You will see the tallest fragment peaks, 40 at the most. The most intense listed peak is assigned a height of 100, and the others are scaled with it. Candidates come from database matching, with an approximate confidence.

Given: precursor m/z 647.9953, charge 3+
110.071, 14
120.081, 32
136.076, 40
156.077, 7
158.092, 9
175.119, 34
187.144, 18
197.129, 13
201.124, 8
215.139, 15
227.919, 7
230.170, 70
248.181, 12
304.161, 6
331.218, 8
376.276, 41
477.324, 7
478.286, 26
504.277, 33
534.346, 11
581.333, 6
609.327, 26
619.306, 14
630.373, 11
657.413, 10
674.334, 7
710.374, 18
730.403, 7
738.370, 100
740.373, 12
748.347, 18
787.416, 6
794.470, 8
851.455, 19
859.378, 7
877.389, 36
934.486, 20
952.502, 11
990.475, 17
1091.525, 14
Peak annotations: 120.081 -> imm(F), 158.092 -> y1-NH3, 175.119 -> y1, 187.144 -> internal IT-CO, 197.129 -> internal IT-H2O, 201.124 -> internal SI, 215.139 -> internal IT, 230.170 -> whole tag, 304.161 -> y2, 331.218 -> b1, 478.286 -> b2, 504.277 -> y4, 581.333 -> a3, 609.327 -> b3, 619.306 -> y5, 710.374 -> a4, 738.370 -> b4, 748.347 -> y6, 851.455 -> b5, 859.378 -> y7-H2O, 877.389 -> y7, 934.486 -> b6-H2O, 952.502 -> b6, 990.475 -> y8, 1091.525 -> y9
Candidate: [TMT6plex]-TFMEITLEEDSIER, 0.99
Calculated mass: 1940.9604 Da
Mass error: +1.9 ppm
Intensity explained: 74%
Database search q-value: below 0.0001
Neutral mass: 1940.964 Da

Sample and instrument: This one is from Homo sapiens. The study asks how N-glycosylation and ER quality control factors limit plasma membrane trafficking of PMP22 and its Charcot-Marie-Tooth disease variants. Myc-tagged wild type, glycosylation-deficient N41Q and unstable L16P PMP22 were expressed in HEK293 cells and co-immunoprecipitated with anti-myc beads; interacting proteins were quantified by TMT 6-plex against mock (untagged) controls. Recorded for this sample: strain: HEK293; material: cell lysate; treatment: anti-myc co-immunoprecipitation (PMP22 bait); extract: anti-myc immunoprecipitate; method: TMT 6-plex, MudPIT LC-MS/MS. Digestion enzyme: trypsin. How were the ions fragmented? By HCD.